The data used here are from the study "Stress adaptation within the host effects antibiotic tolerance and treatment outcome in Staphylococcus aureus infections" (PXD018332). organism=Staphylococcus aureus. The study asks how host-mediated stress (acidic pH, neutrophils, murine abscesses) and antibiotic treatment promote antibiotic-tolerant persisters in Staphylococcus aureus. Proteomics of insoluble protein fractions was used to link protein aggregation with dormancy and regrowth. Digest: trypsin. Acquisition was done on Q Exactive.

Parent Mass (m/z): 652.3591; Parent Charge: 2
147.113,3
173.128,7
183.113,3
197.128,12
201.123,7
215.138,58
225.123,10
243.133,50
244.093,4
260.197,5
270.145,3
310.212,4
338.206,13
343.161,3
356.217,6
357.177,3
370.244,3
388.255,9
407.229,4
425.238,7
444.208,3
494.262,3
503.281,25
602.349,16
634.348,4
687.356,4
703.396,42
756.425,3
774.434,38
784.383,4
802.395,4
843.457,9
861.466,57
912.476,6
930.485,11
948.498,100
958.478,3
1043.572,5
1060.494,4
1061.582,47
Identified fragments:
147.113: y_1+
260.197: y_2+
388.255: y_3+
503.281: y_4+
602.349: y_5+
703.396: y_6+
774.434: y_7+
861.466: y_8+
948.498: y_9+
1061.582: y_10+
243.133: b_2+
356.217: b_3+
370.244: y_3-H2O+
756.425: y_7-H2O+
843.457: y_8-H2O+
930.485: y_9-H2O+
1043.572: y_10-H2O+
225.123: b_2-H2O+
338.206: b_3-H2O+
425.238: b_4-H2O+
215.138: a_2+
173.128: int LS-CO
183.113: int LS-H2O
201.123: int LS
244.093: int DQ
343.161: int VDQ
357.177: int DQL
444.208: int TVDQ
Matches:
- ELLSSATVDQLK (99%)
Precursor error: +0.4 ppm